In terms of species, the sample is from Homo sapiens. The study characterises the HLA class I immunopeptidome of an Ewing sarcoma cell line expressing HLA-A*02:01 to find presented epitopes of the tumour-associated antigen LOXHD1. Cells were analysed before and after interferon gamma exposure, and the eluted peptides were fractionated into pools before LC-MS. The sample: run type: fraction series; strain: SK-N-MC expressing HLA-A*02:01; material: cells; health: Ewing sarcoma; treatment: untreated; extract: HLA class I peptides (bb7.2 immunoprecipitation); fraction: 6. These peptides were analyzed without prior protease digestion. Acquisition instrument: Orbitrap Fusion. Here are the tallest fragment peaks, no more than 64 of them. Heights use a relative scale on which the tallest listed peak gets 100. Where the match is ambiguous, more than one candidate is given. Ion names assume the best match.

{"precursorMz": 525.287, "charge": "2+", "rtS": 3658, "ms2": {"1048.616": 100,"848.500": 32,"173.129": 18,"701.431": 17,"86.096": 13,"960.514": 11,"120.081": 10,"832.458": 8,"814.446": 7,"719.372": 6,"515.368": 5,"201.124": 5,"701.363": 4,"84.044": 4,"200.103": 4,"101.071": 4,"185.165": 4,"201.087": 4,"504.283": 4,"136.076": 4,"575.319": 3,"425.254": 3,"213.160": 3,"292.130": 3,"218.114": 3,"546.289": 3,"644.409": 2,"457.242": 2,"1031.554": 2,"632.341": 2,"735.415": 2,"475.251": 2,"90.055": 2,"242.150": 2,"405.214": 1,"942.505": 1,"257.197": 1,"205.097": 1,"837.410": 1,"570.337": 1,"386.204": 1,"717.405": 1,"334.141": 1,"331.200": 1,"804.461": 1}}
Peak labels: Imm-Q-NH3 84.044; Imm-L/I 86.096; y1 90.055; Imm-Q 101.071; Imm-Y 136.076; a2 185.165; y2-H2O 200.103; y2-NH3 201.087; b2 213.160; y2 218.114; y3 331.200; internal GSLQ 386.204; y5-H2O 457.242; y5 475.251; b4 504.283; y6 546.289; b5 575.319; b6 632.341; b7-H2O 701.363; b7 719.372; a8 804.461; b8-H2O 814.446; b8 832.458; y8 837.410; b9-H2O 942.505; b9 960.514
Matches:
#1 VLYQAGSLQA | very strong, 98%
Modifications: none | Monoisotopic mass: 1048.5553 Da | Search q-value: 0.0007 | Protein match: Calcitonin gene-related peptide 2 (CALCB, P10092) | Residues: 16-25 | Neutral mass: 1048.559 Da
Further peaks fit a co-eluting peptide: SLFGEVRKL/2 at m/z 524.81, with b2 201.124; b4 405.214; y4 515.368; y5 644.409; y6 701.431; y7 848.500